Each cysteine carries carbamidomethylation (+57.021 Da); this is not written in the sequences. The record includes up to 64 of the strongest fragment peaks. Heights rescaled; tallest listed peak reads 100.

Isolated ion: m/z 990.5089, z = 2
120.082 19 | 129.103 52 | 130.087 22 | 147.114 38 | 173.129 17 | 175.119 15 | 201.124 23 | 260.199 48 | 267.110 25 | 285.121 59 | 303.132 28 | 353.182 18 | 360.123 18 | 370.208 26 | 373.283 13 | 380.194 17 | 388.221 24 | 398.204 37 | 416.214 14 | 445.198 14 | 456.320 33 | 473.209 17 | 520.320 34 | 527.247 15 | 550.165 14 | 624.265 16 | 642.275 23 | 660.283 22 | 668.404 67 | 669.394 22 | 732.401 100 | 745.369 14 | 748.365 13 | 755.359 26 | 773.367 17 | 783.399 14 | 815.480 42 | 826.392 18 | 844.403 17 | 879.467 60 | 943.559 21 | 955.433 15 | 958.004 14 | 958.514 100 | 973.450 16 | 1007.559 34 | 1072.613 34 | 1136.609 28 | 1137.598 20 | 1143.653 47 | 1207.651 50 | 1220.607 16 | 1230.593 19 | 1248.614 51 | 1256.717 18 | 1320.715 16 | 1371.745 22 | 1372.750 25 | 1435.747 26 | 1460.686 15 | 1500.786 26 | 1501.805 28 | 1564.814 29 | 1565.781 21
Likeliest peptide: GGTSIEDLAEKFPDM(+15.99)IIK 0.99
PTMs: oxidation on M15; Molecular formula: C87H142N20O30S; Theoretical neutral mass: 1978.9921 Da; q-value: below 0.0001; Measured neutral mass: 1979.003 Da
Assigned peaks: [(147.11, "y1"), (260.20, "y2"), (373.28, "y3"), (520.32, "y4"), (732.40, "y6"), (879.47, "y7"), (1007.56, "y8"), (1136.61, "y9"), (1207.65, "y10"), (1320.72, "y11"), (1435.75, "y12"), (1564.81, "y13"), (303.13, "b4"), (416.21, "b5"), (660.28, "b7"), (773.37, "b8"), (844.40, "b9"), (973.45, "b10"), (1248.61, "b12"), (1460.69, "b14"), (129.10, "y1-H2O"), (130.09, "y1-NH3"), (456.32, "y4-CH4SO"), (668.40, "y6-CH4SO"), (943.56, "y8-CH4SO"), (1072.61, "y9-CH4SO"), (285.12, "b4-H2O"), (398.20, "b5-H2O"), (527.25, "b6-H2O"), (642.28, "b7-H2O"), (755.36, "b8-H2O"), (826.39, "b9-H2O"), (955.43, "b10-H2O"), (1230.59, "b12-H2O"), (388.22, "a5"), (173.13, "internal-SI-CO"), (201.12, "internal-SI"), (360.12, "internal-PDM(+15.99)"), (473.21, "internal-PDM(+15.99)I"), (120.08, "imm(F)")]

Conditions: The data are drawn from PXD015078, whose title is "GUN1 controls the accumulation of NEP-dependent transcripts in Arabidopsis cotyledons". Species sampled: Arabidopsis thaliana. The proteins were cleaved with trypsin. Acquisition was done on Q Exactive.